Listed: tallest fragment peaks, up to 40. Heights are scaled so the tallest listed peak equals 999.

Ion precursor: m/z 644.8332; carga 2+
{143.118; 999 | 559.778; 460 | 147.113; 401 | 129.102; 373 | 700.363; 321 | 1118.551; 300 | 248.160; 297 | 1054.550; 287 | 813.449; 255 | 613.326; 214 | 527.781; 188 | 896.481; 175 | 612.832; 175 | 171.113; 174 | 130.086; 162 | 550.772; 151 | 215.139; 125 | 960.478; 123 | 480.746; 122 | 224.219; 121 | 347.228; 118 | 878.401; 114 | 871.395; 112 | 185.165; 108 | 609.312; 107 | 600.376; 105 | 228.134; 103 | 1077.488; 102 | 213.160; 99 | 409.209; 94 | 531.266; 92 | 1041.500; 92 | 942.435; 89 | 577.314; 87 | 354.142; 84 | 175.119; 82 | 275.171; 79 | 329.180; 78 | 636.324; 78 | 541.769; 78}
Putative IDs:
  AVGTM[Oxidation]LSHEVTK (prob. 0.99)
Chemical formula: C54H93N15O19S; Calculated mass: 1287.6493 Da; Precursor error: +2.0 ppm; Matched intensity: 83%; Cleavages seen: 10 of 11; Observed mass: 1287.652 Da; Residues the ladder does not order: H8-E9
Marked peaks:
| m/z | ion |
|---|---|
| 143.118 | a2 |
| 559.778 | y10(2+) |
| 147.113 | y1 |
| 129.102 | y1-H2O |
| 700.363 | y6 |
| 1118.551 | y10 |
| 248.160 | y2 |
| 1054.550 | y10-CH4SO |
| 813.449 | y7 |
| 613.326 | y5 |
| 527.781 | y10-CH4SO(2+) |
| 896.481 | y8-CH4SO |
| 612.832 | precursor-CH4SO(2+) |
| 171.113 | b2 |
| 130.086 | y1-NH3 |
| 550.772 | y10-H2O(2+) |
| 960.478 | y8 |
| 480.746 | y8(2+) |
| 347.228 | y3 |
| 609.312 | y11(2+) |
| 228.134 | b3 |
| 531.266 | y9(2+) |
| 1041.500 | b10 |
| 942.435 | b9 |
| 577.314 | y11-CH4SO(2+) |
| 354.142 | int(SHE) |
| 329.180 | b4 |
| 636.324 | precursor-NH3(2+) |

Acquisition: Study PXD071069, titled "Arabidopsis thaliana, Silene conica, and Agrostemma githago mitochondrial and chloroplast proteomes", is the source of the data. Sample conditions: organism: Arabidopsis thaliana; strain: Col-0; material: purified chloroplasts from rosette leaves; time: about 9 weeks after sowing; medium: potting mix, short day (10 h light); extract: PreOmics iST lysis, S-trap tryptic digest. Digest: trypsin. The mass spectrometer used was Q Exactive HF, with HCD as the fragmentation method.